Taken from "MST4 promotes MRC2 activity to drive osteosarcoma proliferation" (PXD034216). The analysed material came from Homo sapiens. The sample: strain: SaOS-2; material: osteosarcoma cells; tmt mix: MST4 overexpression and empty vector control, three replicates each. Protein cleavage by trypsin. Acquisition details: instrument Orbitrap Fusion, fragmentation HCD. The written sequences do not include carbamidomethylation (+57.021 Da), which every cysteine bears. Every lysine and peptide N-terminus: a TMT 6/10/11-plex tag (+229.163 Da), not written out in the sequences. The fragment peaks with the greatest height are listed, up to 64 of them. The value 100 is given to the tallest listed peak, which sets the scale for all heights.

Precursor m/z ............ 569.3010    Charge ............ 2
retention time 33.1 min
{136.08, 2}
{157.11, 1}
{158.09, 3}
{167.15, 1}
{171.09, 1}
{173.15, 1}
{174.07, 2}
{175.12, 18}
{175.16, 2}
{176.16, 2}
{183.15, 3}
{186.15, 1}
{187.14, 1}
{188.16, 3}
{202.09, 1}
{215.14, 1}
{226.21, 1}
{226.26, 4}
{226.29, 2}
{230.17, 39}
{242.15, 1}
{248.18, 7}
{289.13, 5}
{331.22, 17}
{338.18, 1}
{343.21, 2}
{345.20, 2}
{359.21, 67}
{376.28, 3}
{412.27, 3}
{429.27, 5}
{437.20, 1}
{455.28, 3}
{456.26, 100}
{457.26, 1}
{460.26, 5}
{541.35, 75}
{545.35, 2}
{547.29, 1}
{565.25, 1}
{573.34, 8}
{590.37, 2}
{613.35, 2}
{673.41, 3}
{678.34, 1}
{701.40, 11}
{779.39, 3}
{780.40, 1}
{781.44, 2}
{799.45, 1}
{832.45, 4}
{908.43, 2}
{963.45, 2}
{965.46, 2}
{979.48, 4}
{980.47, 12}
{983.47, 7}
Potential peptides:
#1 ETLQMMR (99%)
Calculated monoisotopic mass: 1136.5885 Da
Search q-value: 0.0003
Protein: Junction-mediating and -regulatory protein (JMY, Q8N9B5)
Order taken from the database: none
Peak assignments: b1 at 359.21 | tag ion at 230.17 | y1 at 175.12 | a1 at 331.22 | b4 at 701.40 | b3 at 573.34 | y2-NH3 at 289.13 | b2 at 460.26 | b5 at 832.45 | y6 at 779.39 | a4 at 673.41 | y1-NH3 at 158.09 | a3 at 545.35 | y5 at 678.34 | y4 at 565.25 | y1-H2O at 157.11 | y3 at 437.20